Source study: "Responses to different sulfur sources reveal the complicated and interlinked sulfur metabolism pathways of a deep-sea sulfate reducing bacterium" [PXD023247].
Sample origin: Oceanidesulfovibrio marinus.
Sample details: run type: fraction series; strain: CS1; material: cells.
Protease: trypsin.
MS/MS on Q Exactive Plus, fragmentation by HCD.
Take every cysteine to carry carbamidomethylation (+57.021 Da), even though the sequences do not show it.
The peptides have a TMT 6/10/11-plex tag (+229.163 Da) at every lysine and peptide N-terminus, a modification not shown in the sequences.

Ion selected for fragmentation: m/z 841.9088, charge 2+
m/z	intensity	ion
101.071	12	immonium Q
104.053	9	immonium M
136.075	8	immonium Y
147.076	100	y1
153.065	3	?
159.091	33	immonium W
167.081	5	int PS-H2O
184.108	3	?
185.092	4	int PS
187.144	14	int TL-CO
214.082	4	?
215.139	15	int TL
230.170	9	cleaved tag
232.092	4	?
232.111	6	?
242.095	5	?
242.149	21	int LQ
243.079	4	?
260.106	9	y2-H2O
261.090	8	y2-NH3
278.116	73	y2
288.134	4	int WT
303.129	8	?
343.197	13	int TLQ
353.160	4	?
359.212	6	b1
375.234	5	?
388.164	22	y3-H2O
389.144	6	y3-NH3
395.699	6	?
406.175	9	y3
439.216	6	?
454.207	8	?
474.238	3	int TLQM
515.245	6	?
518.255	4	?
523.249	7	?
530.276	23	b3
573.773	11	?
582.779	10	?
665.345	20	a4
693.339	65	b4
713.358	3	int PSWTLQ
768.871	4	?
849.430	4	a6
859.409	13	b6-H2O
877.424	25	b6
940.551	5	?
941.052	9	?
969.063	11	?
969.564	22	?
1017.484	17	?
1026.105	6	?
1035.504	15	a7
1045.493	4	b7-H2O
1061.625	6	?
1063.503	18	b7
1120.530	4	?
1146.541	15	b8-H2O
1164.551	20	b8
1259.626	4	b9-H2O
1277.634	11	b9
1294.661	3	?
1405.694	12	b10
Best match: EGNYPSWTLQMQ (confident, 99%)
Modified residues: only the fixed ones
Formula: C72[13C]4H112N17[15N]O23S
Mass error: +3.4 ppm
Matched intensity: 77%
Cleavages seen: 9 of 11
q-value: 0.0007
Cleavage: one end was not made by the enzyme
Order not fixed by the main ion series: G2-N3, P5-S6